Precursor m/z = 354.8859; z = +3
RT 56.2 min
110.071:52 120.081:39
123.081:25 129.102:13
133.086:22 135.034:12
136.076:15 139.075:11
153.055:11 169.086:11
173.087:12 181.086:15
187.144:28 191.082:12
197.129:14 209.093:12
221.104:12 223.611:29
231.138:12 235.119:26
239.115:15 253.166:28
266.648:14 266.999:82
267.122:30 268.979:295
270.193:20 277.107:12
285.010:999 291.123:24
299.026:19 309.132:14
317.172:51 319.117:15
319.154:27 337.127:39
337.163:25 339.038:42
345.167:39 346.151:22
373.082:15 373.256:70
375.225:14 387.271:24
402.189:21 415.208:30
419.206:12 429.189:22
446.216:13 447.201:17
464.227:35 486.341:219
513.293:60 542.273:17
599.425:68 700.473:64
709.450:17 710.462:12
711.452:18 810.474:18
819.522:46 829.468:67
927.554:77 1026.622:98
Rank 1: QPHTILRVV
Chance of being right: 99%
Theoretical neutral mass: 1061.6346 Da | Mass error: +1.2 ppm | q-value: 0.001 | Neutral mass: 1061.636 Da | Stretches of unproven order: Q1-H3, R7-V9
Peak assignments:
m/z 110.071: immonium H
m/z 173.087: b3-H2O++
m/z 209.093: b2-NH3
m/z 223.611: b4-H2O++
m/z 345.167: b3-H2O
m/z 346.151: b3-NH3
m/z 373.256: y3
m/z 446.216: b4-H2O
m/z 447.201: b4-NH3
m/z 464.227: b4
m/z 486.341: y4
m/z 599.425: y5
m/z 700.473: y6
m/z 819.522: y7-H2O
m/z 829.468: b7-NH3
m/z 927.554: b8-H2O

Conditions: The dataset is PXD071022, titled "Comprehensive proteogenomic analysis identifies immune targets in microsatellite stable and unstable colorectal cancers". Organism(s): Homo sapiens. Sample details: material: primary tumor tissue (colon); clinical group: colorectal adenocarcinoma; extract: HLA class I peptides (W6/32 immunoprecipitation). The peptides were measured without protease digestion. What were the spectra measured on? Orbitrap Ascend.